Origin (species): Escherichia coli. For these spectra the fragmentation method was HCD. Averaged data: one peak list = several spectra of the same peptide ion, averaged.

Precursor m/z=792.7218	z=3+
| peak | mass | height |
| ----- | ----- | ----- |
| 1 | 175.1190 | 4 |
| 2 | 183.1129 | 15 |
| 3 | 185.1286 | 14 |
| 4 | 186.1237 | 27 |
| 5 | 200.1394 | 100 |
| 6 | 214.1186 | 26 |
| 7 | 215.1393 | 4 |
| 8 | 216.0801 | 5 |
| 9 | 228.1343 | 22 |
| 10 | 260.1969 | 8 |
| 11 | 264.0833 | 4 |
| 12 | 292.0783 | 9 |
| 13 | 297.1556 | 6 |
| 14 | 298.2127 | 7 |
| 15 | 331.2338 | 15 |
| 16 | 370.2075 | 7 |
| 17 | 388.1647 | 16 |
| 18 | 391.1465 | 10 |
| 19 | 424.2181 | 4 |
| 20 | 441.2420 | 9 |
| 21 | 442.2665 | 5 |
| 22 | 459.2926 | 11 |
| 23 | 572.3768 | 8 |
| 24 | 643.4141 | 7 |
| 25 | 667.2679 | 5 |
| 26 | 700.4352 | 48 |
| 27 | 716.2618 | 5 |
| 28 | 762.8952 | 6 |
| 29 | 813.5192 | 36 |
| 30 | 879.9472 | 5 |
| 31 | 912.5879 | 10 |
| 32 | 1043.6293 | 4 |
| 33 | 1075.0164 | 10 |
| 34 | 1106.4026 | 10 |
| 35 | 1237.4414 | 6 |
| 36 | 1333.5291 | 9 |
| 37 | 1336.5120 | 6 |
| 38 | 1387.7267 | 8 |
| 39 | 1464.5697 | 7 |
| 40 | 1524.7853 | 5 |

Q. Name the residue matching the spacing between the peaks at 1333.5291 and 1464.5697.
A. The residue mass of methionine (M) is 131.0405, which matches the gap of 131.0406.

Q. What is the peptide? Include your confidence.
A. NIC(+57.02)MVYAHNDDMVIGAIQAIK
Chance of being right: 99%

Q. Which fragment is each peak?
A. 260.1969 (y2); 331.2338 (y3); 459.2926 (y4); 572.3768 (y5); 643.4141 (y6); 700.4352 (y7); 813.5192 (y8); 912.5879 (y9); 1043.6293 (y10); 1387.7267 (y13); 1524.7853 (y14); 762.8952 (y14^2+); 879.9472 (y16^2+); 1075.0164 (y19^2+); 228.1343 (b2); 388.1647 (b3); 1333.5291 (b11); 667.2679 (b11^2+); 1464.5697 (b12); 442.2665 (y4-NH3); 200.1394 (a2); 185.1286 (internal AI); 264.0833 (internal C(+57.02)M-CO); 292.0783 (internal C(+57.02)M); 370.2075 (internal GAIQ); 391.1465 (internal C(+57.02)MV)